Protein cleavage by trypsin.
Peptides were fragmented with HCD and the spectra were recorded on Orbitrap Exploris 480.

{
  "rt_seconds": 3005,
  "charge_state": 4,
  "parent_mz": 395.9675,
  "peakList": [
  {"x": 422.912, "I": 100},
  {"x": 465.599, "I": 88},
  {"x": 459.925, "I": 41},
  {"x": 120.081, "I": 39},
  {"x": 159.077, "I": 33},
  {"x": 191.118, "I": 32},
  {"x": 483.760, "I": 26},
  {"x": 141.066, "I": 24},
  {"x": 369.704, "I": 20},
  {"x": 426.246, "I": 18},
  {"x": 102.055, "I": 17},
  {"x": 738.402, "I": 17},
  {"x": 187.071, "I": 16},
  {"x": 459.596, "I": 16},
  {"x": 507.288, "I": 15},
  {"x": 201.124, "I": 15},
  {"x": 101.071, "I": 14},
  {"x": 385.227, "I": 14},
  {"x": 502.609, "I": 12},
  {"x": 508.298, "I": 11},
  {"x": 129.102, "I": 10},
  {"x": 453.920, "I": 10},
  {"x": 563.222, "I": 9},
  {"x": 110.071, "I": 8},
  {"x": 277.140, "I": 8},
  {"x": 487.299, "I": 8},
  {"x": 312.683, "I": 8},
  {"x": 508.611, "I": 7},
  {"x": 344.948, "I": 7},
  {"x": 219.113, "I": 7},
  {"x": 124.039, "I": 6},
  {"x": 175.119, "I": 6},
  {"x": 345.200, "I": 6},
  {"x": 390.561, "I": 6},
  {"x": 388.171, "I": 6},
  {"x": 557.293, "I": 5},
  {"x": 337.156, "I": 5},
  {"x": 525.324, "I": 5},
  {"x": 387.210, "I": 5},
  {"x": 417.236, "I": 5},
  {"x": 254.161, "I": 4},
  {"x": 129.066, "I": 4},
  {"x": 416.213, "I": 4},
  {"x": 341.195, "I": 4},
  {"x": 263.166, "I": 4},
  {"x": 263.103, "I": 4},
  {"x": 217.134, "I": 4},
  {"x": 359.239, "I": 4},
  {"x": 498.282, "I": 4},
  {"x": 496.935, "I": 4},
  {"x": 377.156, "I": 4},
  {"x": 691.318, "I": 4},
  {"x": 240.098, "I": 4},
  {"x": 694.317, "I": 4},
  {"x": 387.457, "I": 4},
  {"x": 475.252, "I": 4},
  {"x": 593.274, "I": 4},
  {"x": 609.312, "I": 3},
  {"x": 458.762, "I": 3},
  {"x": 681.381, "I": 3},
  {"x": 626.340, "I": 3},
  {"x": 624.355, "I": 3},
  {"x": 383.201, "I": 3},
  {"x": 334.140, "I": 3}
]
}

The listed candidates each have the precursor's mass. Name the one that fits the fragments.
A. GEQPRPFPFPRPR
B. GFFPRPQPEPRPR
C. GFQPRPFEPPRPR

A
How many b and y ions match? 11 for A, 5 for B and 6 for C.

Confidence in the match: 99%
Peak identities:
- 175.119: y1
- 525.324: y4
- 263.166: y4^2
- 385.227: y6^2
- 458.762: y7^2
- 507.288: y8^2
- 390.561: y9^3
- 422.912: y10^3
- 465.599: y11^3
- 508.611: y12^3
- 187.071: b2
- 254.161: y2-H2O
- 508.298: y4-NH3
- 159.077: a2
- 498.282: PRPF internal
- 101.071: Q immonium
- 102.055: E immonium
- 120.081: F immonium